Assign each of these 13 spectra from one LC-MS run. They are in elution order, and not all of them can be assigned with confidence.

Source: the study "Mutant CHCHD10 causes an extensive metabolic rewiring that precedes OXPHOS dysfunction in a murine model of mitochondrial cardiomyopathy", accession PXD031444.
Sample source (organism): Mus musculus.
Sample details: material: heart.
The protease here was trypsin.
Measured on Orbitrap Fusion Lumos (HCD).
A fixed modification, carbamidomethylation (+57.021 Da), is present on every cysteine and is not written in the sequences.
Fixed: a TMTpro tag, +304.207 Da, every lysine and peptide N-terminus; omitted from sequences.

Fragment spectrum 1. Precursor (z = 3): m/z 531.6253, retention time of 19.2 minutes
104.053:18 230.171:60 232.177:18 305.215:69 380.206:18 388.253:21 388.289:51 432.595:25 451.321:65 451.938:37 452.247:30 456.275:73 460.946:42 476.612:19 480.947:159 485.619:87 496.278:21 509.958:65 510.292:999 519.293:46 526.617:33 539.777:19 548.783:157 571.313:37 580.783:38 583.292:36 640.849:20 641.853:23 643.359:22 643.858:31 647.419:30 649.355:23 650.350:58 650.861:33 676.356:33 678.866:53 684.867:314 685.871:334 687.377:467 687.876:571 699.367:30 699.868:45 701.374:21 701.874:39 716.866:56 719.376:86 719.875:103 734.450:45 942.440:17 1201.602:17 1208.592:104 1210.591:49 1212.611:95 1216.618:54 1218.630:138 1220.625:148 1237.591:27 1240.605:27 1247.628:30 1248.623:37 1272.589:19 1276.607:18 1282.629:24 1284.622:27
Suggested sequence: M(ox)MMQSGRK [0.90]
Calculated monoisotopic mass: 1591.8494 Da | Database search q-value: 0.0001 | Residues the ladder does not order: M3-R7
Interpreted peaks:
104.053 18 Imm-M
230.171 60 ?
232.177 18 ?
305.215 69 cleaved tag
380.206 18 ?
388.253 21 ?
388.289 51 ?
432.595 25 ?
451.321 65 y1
451.938 37 ?
452.247 30 b1
456.275 73 ?
460.946 42 ?
476.612 19 ?
480.947 159 ?
485.619 87 ?
496.278 21 ?
509.958 65 ?
510.292 999 p-CH4SO³⁺
519.293 46 b2-CH4SO
526.617 33 ?
539.777 19 ?
548.783 157 ?
571.313 37 y7²⁺
580.783 38 ?
583.292 36 b2
640.849 20 ?
641.853 23 ?
643.359 22 ?
643.858 31 ?
647.419 30 y3-NH3
649.355 23 ?
650.350 58 ?
650.861 33 ?
676.356 33 ?
678.866 53 ?
684.867 314 ?
685.871 334 ?
687.377 467 ?
687.876 571 ?
699.367 30 ?
699.868 45 ?
701.374 21 ?
701.874 39 ?
716.866 56 ?
719.376 86 ?
719.875 103 ?
734.450 45 y4-NH3
942.440 17 ?
1201.602 17 ?
1208.592 104 ?
1210.591 49 ?
1212.611 95 ?
1216.618 54 ?
1218.630 138 ?
1220.625 148 ?
1237.591 27 ?
1240.605 27 ?
1247.628 30 ?
1248.623 37 ?
1272.589 19 ?
1276.607 18 ?
1282.629 24 ?
1284.622 27 ?

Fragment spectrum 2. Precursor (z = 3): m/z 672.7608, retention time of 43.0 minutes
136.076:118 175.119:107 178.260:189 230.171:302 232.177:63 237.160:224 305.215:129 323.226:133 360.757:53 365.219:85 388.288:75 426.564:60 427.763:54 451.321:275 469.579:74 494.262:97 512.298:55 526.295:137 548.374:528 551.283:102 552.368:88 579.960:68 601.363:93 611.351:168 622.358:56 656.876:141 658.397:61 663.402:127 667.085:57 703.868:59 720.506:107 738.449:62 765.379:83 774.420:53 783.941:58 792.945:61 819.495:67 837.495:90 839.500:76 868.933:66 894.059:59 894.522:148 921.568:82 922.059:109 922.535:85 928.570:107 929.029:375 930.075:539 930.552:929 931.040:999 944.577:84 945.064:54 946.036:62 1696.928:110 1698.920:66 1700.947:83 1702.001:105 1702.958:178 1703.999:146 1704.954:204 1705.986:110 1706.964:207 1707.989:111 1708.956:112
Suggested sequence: KTEITDKLR [0.80]
Interpreted peaks:
136.076 118 ?
175.119 107 y1
178.260 189 ?
230.171 302 ?
232.177 63 ?
237.160 224 ?
305.215 129 cleaved tag
323.226 133 ?
360.757 53 y3²⁺
365.219 85 ?
388.288 75 ?
426.564 60 ?
427.763 54 ?
451.321 275 ?
469.579 74 ?
494.262 97 ?
512.298 55 ?
526.295 137 ?
548.374 528 ?
551.283 102 ?
552.368 88 ?
579.960 68 ?
601.363 93 ?
611.351 168 ?
622.358 56 ?
656.876 141 ?
658.397 61 ?
663.402 127 ?
667.085 57 p-NH3³⁺
703.868 59 ?
720.506 107 y3
738.449 62 ?
765.379 83 ?
774.420 53 ?
783.941 58 ?
792.945 61 ?
819.495 67 ?
837.495 90 ?
839.500 76 ?
868.933 66 ?
894.059 59 ?
894.522 148 ?
921.568 82 b8²⁺
922.059 109 ?
922.535 85 ?
928.570 107 ?
929.029 375 ?
930.075 539 ?
930.552 929 ?
931.040 999 ?
944.577 84 ?
945.064 54 ?
946.036 62 ?
1696.928 110 ?
1698.920 66 ?
1700.947 83 ?
1702.001 105 ?
1702.958 178 ?
1703.999 146 ?
1704.954 204 ?
1705.986 110 ?
1706.964 207 ?
1707.989 111 ?
1708.956 112 ?

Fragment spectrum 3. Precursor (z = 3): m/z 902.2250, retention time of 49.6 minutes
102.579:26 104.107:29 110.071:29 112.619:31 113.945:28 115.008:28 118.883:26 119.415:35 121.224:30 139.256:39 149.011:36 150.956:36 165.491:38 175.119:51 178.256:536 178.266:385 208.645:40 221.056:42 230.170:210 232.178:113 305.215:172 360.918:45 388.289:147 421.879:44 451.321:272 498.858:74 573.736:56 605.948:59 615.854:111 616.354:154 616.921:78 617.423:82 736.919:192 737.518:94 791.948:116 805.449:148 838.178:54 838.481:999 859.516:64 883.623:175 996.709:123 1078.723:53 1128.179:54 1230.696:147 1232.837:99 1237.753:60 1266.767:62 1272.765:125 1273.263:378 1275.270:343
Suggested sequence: KTNYDIEHVIKK [0.99]
Calculated monoisotopic mass: 2703.6430 Da | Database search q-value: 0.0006 | Residues the ladder does not order: T2-D5, I6-E7
Interpreted peaks:
102.579 26 ?
104.107 29 ?
110.071 29 Imm-H
112.619 31 ?
113.945 28 ?
115.008 28 ?
118.883 26 ?
119.415 35 ?
121.224 30 ?
139.256 39 ?
149.011 36 ?
150.956 36 ?
165.491 38 ?
175.119 51 ?
178.256 536 ?
178.266 385 ?
208.645 40 ?
221.056 42 ?
230.170 210 ?
232.178 113 ?
305.215 172 cleaved tag
360.918 45 ?
388.289 147 ?
421.879 44 ?
451.321 272 y1
498.858 74 y3²⁺
573.736 56 ?
605.948 59 ?
615.854 111 b5²⁺
616.354 154 b5²⁺ 13C
616.921 78 y5²⁺
617.423 82 y5²⁺ 13C
736.919 192 b7²⁺
737.518 94 b1
791.948 116 ?
805.449 148 b8²⁺
838.178 54 ?
838.481 999 ?
859.516 64 ?
883.623 175 y2
996.709 123 y3
1078.723 53 ?
1128.179 54 ?
1230.696 147 b5
1232.837 99 y5
1237.753 60 ?
1266.767 62 ?
1272.765 125 ?
1273.263 378 ?
1275.270 343 ?

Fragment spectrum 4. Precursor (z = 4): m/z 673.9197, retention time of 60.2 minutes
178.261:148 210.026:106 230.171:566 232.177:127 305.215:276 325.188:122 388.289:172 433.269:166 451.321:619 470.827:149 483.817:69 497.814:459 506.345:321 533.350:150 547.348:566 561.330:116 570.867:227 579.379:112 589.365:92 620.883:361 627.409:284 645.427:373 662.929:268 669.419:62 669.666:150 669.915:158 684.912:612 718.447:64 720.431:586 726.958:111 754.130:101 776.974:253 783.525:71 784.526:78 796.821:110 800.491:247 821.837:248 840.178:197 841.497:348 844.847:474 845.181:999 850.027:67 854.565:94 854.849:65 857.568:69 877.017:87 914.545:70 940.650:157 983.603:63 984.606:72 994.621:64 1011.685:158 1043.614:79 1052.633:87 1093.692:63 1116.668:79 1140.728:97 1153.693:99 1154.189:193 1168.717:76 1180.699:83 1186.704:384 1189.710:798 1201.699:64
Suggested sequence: QKEVFQALEAGKK [0.99]
Calculated monoisotopic mass: 2691.6430 Da | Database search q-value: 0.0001 | Residues the ladder does not order: G11-K12
Interpreted peaks:
178.261 148 ?
210.026 106 ?
230.171 566 ?
232.177 127 ?
305.215 276 cleaved tag
325.188 122 ?
388.289 172 ?
433.269 166 ?
451.321 619 y1
470.827 149 y3²⁺
483.817 69 ?
497.814 459 b3²⁺
506.345 321 y4²⁺
533.350 150 ?
547.348 566 b4²⁺
561.330 116 ?
570.867 227 y5²⁺
579.379 112 ?
589.365 92 ?
620.883 361 b5²⁺
627.409 284 y6²⁺
645.427 373 ?
662.929 268 y7²⁺
669.419 62 p-H2O⁴⁺
669.666 150 p-NH3⁴⁺
669.915 158 p-NH3⁴⁺ 13C
684.912 612 b6²⁺
718.447 64 y8-NH3²⁺
720.431 586 b7²⁺
726.958 111 y8²⁺
754.130 101 y12³⁺
776.974 253 b8²⁺
783.525 71 ?
784.526 78 ?
796.821 110 ?
800.491 247 y9²⁺
821.837 248 ?
840.178 197 ?
841.497 348 b9²⁺
844.847 474 ?
845.181 999 ?
850.027 67 y10²⁺
854.565 94 ?
854.849 65 ?
857.568 69 ?
877.017 87 b10²⁺
914.545 70 y11²⁺
940.650 157 y3
983.603 63 ?
984.606 72 ?
994.621 64 b3
1011.685 158 y4
1043.614 79 ?
1052.633 87 ?
1093.692 63 b4
1116.668 79 ?
1140.728 97 y5
1153.693 99 ?
1154.189 193 ?
1168.717 76 ?
1180.699 83 ?
1186.704 384 ?
1189.710 798 ?
1201.699 64 ?

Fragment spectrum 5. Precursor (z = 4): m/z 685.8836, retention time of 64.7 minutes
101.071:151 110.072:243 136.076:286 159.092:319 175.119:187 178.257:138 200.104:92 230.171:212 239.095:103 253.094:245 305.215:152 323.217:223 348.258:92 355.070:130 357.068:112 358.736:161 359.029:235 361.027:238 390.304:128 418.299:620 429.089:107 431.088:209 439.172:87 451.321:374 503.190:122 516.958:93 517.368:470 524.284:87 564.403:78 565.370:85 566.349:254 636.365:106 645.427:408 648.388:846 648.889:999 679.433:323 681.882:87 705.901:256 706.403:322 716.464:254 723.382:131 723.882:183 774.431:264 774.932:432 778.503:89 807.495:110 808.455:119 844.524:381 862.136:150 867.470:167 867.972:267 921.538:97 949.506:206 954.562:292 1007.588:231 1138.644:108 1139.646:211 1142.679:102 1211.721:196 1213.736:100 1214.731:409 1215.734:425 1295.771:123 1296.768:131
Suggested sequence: LVQAQYWHDPIKESVYR [0.99]
Calculated monoisotopic mass: 2739.4994 Da | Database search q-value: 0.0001 | Residues the ladder does not order: P10-E13, S14-Y16
Interpreted peaks:
101.071 151 Imm-Q
110.072 243 Imm-H
136.076 286 Imm-Y
159.092 319 Imm-W
175.119 187 y1
178.257 138 ?
200.104 92 ?
230.171 212 ?
239.095 103 ?
253.094 245 ?
305.215 152 cleaved tag
323.217 223 ?
348.258 92 ?
355.070 130 ?
357.068 112 ?
358.736 161 ?
359.029 235 ?
361.027 238 ?
390.304 128 a1
418.299 620 b1
429.089 107 ?
431.088 209 ?
439.172 87 internal WHD
451.321 374 ?
503.190 122 ?
516.958 93 ?
517.368 470 b2
524.284 87 y4
564.403 78 ?
565.370 85 ?
566.349 254 ?
636.365 106 ?
645.427 408 b3
648.388 846 y8²⁺
648.889 999 y8²⁺ 13C
679.433 323 ?
681.882 87 ?
705.901 256 y9²⁺
706.403 322 y9²⁺ 13C
716.464 254 b4
723.382 131 b9²⁺
723.882 183 b9²⁺ 13C
774.431 264 y10²⁺
774.932 432 y10²⁺ 13C
778.503 89 ?
807.495 110 ?
808.455 119 ?
844.524 381 b5
862.136 150 ?
867.470 167 y11²⁺
867.972 267 y11²⁺ 13C
921.538 97 ?
949.506 206 ?
954.562 292 ?
1007.588 231 b6
1138.644 108 ?
1139.646 211 ?
1142.679 102 ?
1211.721 196 ?
1213.736 100 ?
1214.731 409 ?
1215.734 425 ?
1295.771 123 y8
1296.768 131 y8 13C

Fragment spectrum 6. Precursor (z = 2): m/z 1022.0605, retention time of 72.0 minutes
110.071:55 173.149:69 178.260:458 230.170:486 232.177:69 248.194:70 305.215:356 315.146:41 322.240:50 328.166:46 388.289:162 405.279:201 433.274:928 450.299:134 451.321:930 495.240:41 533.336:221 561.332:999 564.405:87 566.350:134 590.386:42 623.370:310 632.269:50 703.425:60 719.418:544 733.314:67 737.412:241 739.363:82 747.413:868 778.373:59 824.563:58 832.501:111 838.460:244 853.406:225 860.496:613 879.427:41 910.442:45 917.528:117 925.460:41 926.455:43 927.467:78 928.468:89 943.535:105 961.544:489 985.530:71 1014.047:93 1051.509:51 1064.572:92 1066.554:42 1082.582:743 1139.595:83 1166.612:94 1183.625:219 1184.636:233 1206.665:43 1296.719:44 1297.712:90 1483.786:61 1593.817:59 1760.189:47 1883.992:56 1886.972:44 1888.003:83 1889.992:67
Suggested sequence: QQWITPFTNGDK [0.99]
Calculated monoisotopic mass: 2042.1082 Da | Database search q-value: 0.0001 | Residues the ladder does not order: none
Interpreted peaks:
110.071 55 ?
173.149 69 ?
178.260 458 ?
230.170 486 ?
232.177 69 ?
248.194 70 ?
305.215 356 cleaved tag
315.146 41 internal QW
322.240 50 ?
328.166 46 ?
388.289 162 ?
405.279 201 a1
433.274 928 b1
450.299 134 ?
451.321 930 y1
495.240 41 ?
533.336 221 a2
561.332 999 b2
564.405 87 ?
566.350 134 y2
590.386 42 ?
623.370 310 y3
632.269 50 internal PFTNGD
703.425 60 ?
719.418 544 a3
733.314 67 ?
737.412 241 y4
739.363 82 ?
747.413 868 b3
778.373 59 ?
824.563 58 ?
832.501 111 a4
838.460 244 y5
853.406 225 ?
860.496 613 b4
879.427 41 ?
910.442 45 ?
917.528 117 ?
925.460 41 ?
926.455 43 ?
927.467 78 ?
928.468 89 ?
943.535 105 b5-H2O
961.544 489 b5
985.530 71 y6
1014.047 93 ?
1051.509 51 ?
1064.572 92 y7-H2O
1066.554 42 ?
1082.582 743 y7
1139.595 83 ?
1166.612 94 y8-NH3
1183.625 219 y8
1184.636 233 y8 13C
1206.665 43 ?
1296.719 44 y9
1297.712 90 ?
1483.786 61 ?
1593.817 59 y11-NH3
1760.189 47 ?
1883.992 56 ?
1886.972 44 ?
1888.003 83 ?
1889.992 67 ?

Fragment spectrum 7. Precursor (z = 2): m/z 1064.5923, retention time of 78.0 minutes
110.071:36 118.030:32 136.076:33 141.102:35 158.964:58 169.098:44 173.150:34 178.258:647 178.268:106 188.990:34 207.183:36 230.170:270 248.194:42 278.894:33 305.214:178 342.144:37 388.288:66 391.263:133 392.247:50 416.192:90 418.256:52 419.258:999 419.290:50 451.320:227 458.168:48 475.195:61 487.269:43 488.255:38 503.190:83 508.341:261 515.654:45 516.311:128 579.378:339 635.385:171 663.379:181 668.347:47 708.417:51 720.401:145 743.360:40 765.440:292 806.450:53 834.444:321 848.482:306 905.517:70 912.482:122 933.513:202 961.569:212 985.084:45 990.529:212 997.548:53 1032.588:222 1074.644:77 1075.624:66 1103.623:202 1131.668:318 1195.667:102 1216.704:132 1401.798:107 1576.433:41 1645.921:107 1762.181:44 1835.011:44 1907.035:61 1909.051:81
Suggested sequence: NPFGNVGLLM(ox)GEAGK [0.99]
Calculated monoisotopic mass: 2127.1644 Da | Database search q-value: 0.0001 | Residues the ladder does not order: none
Interpreted peaks:
110.071 36 ?
118.030 32 ?
136.076 33 ?
141.102 35 ?
158.964 58 ?
169.098 44 ?
173.150 34 ?
178.258 647 ?
178.268 106 ?
188.990 34 ?
207.183 36 ?
230.170 270 ?
248.194 42 ?
278.894 33 ?
305.214 178 cleaved tag
342.144 37 ?
388.288 66 ?
391.263 133 a1
392.247 50 ?
416.192 90 internal PFGN
418.256 52 ?
419.258 999 b1
419.290 50 ?
451.320 227 y1
458.168 48 ?
475.195 61 ?
487.269 43 ?
488.255 38 ?
503.190 83 ?
508.341 261 y2
515.654 45 ?
516.311 128 b2
579.378 339 y3
635.385 171 a3
663.379 181 b3
668.347 47 ?
708.417 51 y4
720.401 145 b4
743.360 40 ?
765.440 292 y5
806.450 53 a5
834.444 321 b5
848.482 306 y6-CH4SO
905.517 70 a6
912.482 122 y6
933.513 202 b6
961.569 212 y7-CH4SO
985.084 45 ?
990.529 212 b7
997.548 53 ?
1032.588 222 p-CH4SO²⁺
1074.644 77 y8-CH4SO
1075.624 66 a8
1103.623 202 b8
1131.668 318 y9-CH4SO
1195.667 102 y9
1216.704 132 b9
1401.798 107 y12-CH4SO
1576.433 41 ?
1645.921 107 y14-CH4SO
1762.181 44 ?
1835.011 44 ?
1907.035 61 ?
1909.051 81 ?

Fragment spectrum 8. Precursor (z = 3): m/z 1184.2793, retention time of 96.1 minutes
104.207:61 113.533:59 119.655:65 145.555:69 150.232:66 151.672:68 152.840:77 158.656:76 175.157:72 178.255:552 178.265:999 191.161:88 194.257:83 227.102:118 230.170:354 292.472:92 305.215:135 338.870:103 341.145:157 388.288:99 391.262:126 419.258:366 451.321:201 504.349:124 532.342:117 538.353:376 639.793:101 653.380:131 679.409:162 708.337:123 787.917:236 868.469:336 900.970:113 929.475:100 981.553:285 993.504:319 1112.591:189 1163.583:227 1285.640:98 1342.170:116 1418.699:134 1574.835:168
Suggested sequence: NIFSFYLNRDPEGQPGGELMLGGTDSK [0.99]
Calculated monoisotopic mass: 3549.8059 Da | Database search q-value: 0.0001 | Residues the ladder does not order: S4-D10, P11-E12, P15-E18, G22-T24
Interpreted peaks:
104.207 61 ?
113.533 59 ?
119.655 65 ?
145.555 69 ?
150.232 66 ?
151.672 68 ?
152.840 77 ?
158.656 76 ?
175.157 72 ?
178.255 552 ?
178.265 999 ?
191.161 88 ?
194.257 83 ?
227.102 118 internal PE
230.170 354 ?
292.472 92 ?
305.215 135 cleaved tag
338.870 103 ?
341.145 157 internal PGGE
388.288 99 ?
391.262 126 a1
419.258 366 b1
451.321 201 y1
504.349 124 a2
532.342 117 b2
538.353 376 y2
639.793 101 ?
653.380 131 y3
679.409 162 b3
708.337 123 ?
787.917 236 b10²⁺
868.469 336 y6
900.970 113 b12²⁺
929.475 100 b13²⁺
981.553 285 y7
993.504 319 b14²⁺
1112.591 189 y8
1163.583 227 b18²⁺
1285.640 98 b20²⁺
1342.170 116 b21²⁺
1418.699 134 ?
1574.835 168 b10

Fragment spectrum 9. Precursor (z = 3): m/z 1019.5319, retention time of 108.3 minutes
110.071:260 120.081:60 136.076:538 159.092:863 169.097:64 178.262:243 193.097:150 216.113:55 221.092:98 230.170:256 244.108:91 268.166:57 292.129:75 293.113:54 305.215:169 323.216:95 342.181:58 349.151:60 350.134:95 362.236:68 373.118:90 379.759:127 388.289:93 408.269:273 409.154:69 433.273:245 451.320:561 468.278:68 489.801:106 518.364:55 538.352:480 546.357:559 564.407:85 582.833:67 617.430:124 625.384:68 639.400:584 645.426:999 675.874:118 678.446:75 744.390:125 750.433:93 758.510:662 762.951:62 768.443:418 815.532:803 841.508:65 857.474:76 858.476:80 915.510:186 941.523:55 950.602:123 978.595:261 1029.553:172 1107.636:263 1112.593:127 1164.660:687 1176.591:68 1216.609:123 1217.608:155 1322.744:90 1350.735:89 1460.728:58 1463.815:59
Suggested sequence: YFEITEEPPFVHYLNTFSSK [0.90]
Calculated monoisotopic mass: 3055.5828 Da | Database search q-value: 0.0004 | Residues the ladder does not order: F2-E3, T5-E7, P8-F17
Interpreted peaks:
110.071 260 Imm-H
120.081 60 Imm-F
136.076 538 Imm-Y
159.092 863 ?
169.097 64 ?
178.262 243 ?
193.097 150 ?
216.113 55 ?
221.092 98 ?
230.170 256 ?
244.108 91 ?
268.166 57 ?
292.129 75 ?
293.113 54 ?
305.215 169 cleaved tag
323.216 95 ?
342.181 58 ?
349.151 60 ?
350.134 95 ?
362.236 68 ?
373.118 90 ?
379.759 127 ?
388.289 93 ?
408.269 273 ?
409.154 69 ?
433.273 245 ?
451.320 561 y1
468.278 68 b1
489.801 106 ?
518.364 55 ?
538.352 480 y2
546.357 559 ?
564.407 85 ?
582.833 67 ?
617.430 124 ?
625.384 68 y3
639.400 584 ?
645.426 999 ?
675.874 118 ?
678.446 75 ?
744.390 125 b3
750.433 93 ?
758.510 662 ?
762.951 62 ?
768.443 418 ?
815.532 803 ?
841.508 65 ?
857.474 76 b4
858.476 80 b4 13C
915.510 186 ?
941.523 55 ?
950.602 123 ?
978.595 261 ?
1029.553 172 ?
1107.636 263 ?
1112.593 127 ?
1164.660 687 ?
1176.591 68 ?
1216.609 123 b7
1217.608 155 b7 13C
1322.744 90 ?
1350.735 89 ?
1460.728 58 ?
1463.815 59 ?
Probably co-isolated: GALVLGYEGWLAGYQM(ox)NFETSK (3+), giving b2 433.273, b3 546.357, y3 639.400, b4 645.426, b5 758.510, y4 768.443, b6 815.532, y5 915.510, b7 978.595, y6 1029.553, b8 1107.636, b9 1164.660, y7 1176.591, b10 1350.735, b11 1463.815

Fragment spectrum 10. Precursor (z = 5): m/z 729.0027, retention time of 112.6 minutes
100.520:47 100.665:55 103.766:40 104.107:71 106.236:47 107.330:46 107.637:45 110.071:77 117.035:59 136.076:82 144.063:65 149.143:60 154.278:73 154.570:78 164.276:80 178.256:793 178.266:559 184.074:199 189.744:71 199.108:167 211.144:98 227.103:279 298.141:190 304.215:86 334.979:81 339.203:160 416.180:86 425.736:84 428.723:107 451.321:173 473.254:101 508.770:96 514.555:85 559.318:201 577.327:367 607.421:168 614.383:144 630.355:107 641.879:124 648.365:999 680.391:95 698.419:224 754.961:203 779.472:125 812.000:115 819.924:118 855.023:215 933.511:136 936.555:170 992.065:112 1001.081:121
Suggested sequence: AGGSAPEAAGSAEAPLQYSLLLQYLVGDKR [0.90]
Calculated monoisotopic mass: 3639.9758 Da | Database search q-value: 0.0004 | Residues the ladder does not order: A1-S4, P6-Q17, S19-L20, Q23-V26, G27-D28, K29-R30
Interpreted peaks:
100.520 47 ?
100.665 55 ?
103.766 40 ?
104.107 71 ?
106.236 47 ?
107.330 46 ?
107.637 45 ?
110.071 77 ?
117.035 59 ?
136.076 82 Imm-Y
144.063 65 ?
149.143 60 ?
154.278 73 ?
154.570 78 ?
164.276 80 ?
178.256 793 ?
178.266 559 ?
184.074 199 ?
189.744 71 ?
199.108 167 ?
211.144 98 ?
227.103 279 ?
298.141 190 internal APE
304.215 86 y2²⁺
334.979 81 ?
339.203 160 internal PLQ
416.180 86 ?
425.736 84 ?
428.723 107 ?
451.321 173 ?
473.254 101 ?
508.770 96 ?
514.555 85 ?
559.318 201 b4-H2O
577.327 367 b4
607.421 168 y2
614.383 144 ?
630.355 107 b5-H2O
641.879 124 y8²⁺
648.365 999 b5
680.391 95 ?
698.419 224 y9²⁺
754.961 203 y10²⁺
779.472 125 y4
812.000 115 ?
819.924 118 ?
855.023 215 y12²⁺
933.511 136 ?
936.555 170 y13²⁺
992.065 112 y14-NH3²⁺
1001.081 121 ?

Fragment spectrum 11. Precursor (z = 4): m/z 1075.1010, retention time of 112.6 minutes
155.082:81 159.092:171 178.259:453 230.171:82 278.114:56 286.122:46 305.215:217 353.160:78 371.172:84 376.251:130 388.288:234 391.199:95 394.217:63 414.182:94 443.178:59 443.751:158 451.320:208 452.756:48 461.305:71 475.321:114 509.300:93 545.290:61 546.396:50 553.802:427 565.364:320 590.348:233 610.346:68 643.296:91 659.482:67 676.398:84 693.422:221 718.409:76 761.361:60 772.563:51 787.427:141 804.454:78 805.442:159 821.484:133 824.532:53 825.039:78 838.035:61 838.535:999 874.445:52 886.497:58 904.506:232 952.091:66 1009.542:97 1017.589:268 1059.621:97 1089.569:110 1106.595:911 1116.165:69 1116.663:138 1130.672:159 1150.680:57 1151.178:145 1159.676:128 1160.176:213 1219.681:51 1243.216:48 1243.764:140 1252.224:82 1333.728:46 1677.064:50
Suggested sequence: AVDQSVLLLKPESELSPSWIYNLPGMQQNK [0.99]
Calculated monoisotopic mass: 4296.3650 Da | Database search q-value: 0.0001 | Residues the ladder does not order: P11-E14, P17-Y21, G25-M26
Interpreted peaks:
155.082 81 internal PG
159.092 171 Imm-W
178.259 453 ?
230.171 82 ?
278.114 56 internal YN
286.122 46 internal PGM
305.215 217 cleaved tag
353.160 78 internal PSW-H2O
371.172 84 internal PSW
376.251 130 b1
388.288 234 ?
391.199 95 internal IYN
394.217 63 ?
414.182 94 internal PGMQ
443.178 59 internal PESE
443.751 158 ?
451.320 208 y1
452.756 48 ?
461.305 71 ?
475.321 114 b2
509.300 93 ?
545.290 61 y7-NH3²⁺
546.396 50 internal LK
553.802 427 y7²⁺
565.364 320 y2
590.348 233 b3
610.346 68 y8²⁺
643.296 91 internal PESELS
659.482 67 internal LLK
676.398 84 y3-NH3
693.422 221 y3
718.409 76 b4
761.361 60 internal PSWIYN
772.563 51 internal LLLK
787.427 141 b5-H2O
804.454 78 y4-NH3
805.442 159 b5
821.484 133 y4
824.532 53 ?
825.039 78 ?
838.035 61 ?
838.535 999 b10²⁺
874.445 52 ?
886.497 58 b6-H2O
904.506 232 b6
952.091 66 ?
1009.542 97 y6
1017.589 268 b7
1059.621 97 b14²⁺
1089.569 110 y7-NH3
1106.595 911 y7
1116.165 69 b15²⁺
1116.663 138 b15²⁺ 13C
1130.672 159 b8
1150.680 57 b16-H2O²⁺
1151.178 145 b16-NH3²⁺
1159.676 128 b16²⁺
1160.176 213 b16²⁺ 13C
1219.681 51 y8
1243.216 48 b18-NH3²⁺
1243.764 140 b9
1252.224 82 ?
1333.728 46 y9
1677.064 50 ?

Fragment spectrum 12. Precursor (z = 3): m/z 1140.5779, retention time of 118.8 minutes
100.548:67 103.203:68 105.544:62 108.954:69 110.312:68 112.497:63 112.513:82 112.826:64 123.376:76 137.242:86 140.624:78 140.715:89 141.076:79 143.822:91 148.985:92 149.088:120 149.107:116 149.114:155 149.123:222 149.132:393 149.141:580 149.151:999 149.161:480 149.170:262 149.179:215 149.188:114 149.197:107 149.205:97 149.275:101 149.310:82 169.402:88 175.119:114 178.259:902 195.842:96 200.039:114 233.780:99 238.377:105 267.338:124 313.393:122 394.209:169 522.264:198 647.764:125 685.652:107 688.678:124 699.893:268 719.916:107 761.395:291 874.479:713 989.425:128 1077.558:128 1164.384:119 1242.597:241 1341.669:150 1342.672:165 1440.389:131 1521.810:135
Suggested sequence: GCPAALPLSNLYETMGVVGSTTTQLYTDR [0.60]
Interpreted peaks:
100.548 67 ?
103.203 68 ?
105.544 62 ?
108.954 69 ?
110.312 68 ?
112.497 63 ?
112.513 82 ?
112.826 64 ?
123.376 76 ?
137.242 86 ?
140.624 78 ?
140.715 89 ?
141.076 79 ?
143.822 91 ?
148.985 92 ?
149.088 120 ?
149.107 116 ?
149.114 155 ?
149.123 222 ?
149.132 393 ?
149.141 580 ?
149.151 999 ?
149.161 480 ?
149.170 262 ?
149.179 215 ?
149.188 114 ?
149.197 107 ?
149.205 97 ?
149.275 101 ?
149.310 82 ?
169.402 88 ?
175.119 114 y1
178.259 902 ?
195.842 96 ?
200.039 114 ?
233.780 99 ?
238.377 105 ?
267.338 124 ?
313.393 122 ?
394.209 169 ?
522.264 198 b2
647.764 125 ?
685.652 107 ?
688.678 124 ?
699.893 268 ?
719.916 107 ?
761.395 291 b5
874.479 713 b6
989.425 128 ?
1077.558 128 ?
1164.384 119 ?
1242.597 241 y11
1341.669 150 y12
1342.672 165 y12 13C
1440.389 131 ?
1521.810 135 ?

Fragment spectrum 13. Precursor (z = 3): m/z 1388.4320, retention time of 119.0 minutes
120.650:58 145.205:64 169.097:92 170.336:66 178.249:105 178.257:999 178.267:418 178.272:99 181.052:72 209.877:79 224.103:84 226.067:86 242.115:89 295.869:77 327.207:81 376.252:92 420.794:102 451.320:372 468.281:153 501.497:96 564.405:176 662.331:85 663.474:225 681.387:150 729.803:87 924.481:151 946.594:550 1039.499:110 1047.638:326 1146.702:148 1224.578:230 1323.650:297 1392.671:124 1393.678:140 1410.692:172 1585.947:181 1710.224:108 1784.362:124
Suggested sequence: ASFANEDGQVSPGSLLLAGAIAGM(ox)PAASLVTPADVIK [0.90]
Calculated monoisotopic mass: 4162.2481 Da | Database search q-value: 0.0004 | Residues the ladder does not order: S2-A4, N5-E6, G8-Q9, P12-M24, P25-L29, P32-D34
Interpreted peaks:
120.650 58 ?
145.205 64 ?
169.097 92 internal PA
170.336 66 ?
178.249 105 ?
178.257 999 ?
178.267 418 ?
178.272 99 ?
181.052 72 ?
209.877 79 ?
224.103 84 internal SPG-H2O
226.067 86 ?
242.115 89 internal SPG
295.869 77 ?
327.207 81 ?
376.252 92 b1
420.794 102 ?
451.320 372 y1
468.281 153 internal PGSLL
501.497 96 ?
564.405 176 y2
662.331 85 ?
663.474 225 y3
681.387 150 b4
729.803 87 ?
924.481 151 b6
946.594 550 y6
1039.499 110 b7
1047.638 326 y7
1146.702 148 y8
1224.578 230 b9
1323.650 297 b10
1392.671 124 b11-H2O
1393.678 140 b11-NH3
1410.692 172 b11
1585.947 181 y13
1710.224 108 ?
1784.362 124 ?